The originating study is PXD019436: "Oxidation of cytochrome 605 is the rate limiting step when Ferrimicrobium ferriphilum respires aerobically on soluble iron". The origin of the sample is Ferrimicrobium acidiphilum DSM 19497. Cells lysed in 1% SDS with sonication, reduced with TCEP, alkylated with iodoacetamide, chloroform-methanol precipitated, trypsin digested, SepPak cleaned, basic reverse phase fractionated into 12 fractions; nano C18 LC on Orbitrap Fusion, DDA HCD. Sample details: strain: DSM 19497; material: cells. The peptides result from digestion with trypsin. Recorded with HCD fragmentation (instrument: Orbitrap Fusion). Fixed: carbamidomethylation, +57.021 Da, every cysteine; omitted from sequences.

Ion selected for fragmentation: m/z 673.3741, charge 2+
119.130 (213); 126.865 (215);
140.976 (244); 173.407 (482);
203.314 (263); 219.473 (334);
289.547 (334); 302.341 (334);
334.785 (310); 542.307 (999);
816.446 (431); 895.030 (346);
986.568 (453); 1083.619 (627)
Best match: VYPGLGWVLWR
How sure: 90%
Next best: none in contention
PTMs: none | Chemical formula: C68H96N16O13 | Calculated mass: 1344.7343 Da | Error: -0.5 ppm | Bond coverage: 3 of 10 | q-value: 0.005 | From protein: Glutamate decarboxylase (gadB, A0A0D8FW59) | Protein's organism: Ferrimicrobium acidiphilum | Observed mass: 1344.734 Da
Fragment matches:
* 542.307 = y9++
* 816.446 = y6+
* 986.568 = y8+
* 1083.619 = y9+